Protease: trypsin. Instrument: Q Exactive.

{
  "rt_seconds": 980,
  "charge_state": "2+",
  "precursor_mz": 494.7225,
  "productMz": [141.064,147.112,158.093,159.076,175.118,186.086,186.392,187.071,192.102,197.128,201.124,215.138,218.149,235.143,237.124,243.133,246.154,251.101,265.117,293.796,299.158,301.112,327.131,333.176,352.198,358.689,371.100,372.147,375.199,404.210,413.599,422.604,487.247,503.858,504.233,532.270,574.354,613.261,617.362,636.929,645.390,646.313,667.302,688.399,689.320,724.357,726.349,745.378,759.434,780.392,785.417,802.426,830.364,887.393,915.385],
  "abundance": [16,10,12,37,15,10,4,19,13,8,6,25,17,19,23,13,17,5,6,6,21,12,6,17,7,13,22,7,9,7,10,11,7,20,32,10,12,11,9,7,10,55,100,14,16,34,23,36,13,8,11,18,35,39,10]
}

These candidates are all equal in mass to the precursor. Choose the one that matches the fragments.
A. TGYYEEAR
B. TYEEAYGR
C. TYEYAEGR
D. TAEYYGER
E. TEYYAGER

A = TGYYEEAR. Series b and y, matched ions: 8 for A, 3 for B, 3 for C, 2 for D and 2 for E.

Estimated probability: 0.99
Fragment ions: b2-H2O at 141.064; y1-NH3 at 158.093; b2 at 159.076; y1 at 175.118; y2 at 246.154; y3 at 375.199; y4 at 504.233; y5 at 667.302; y6 at 830.364; y7 at 887.393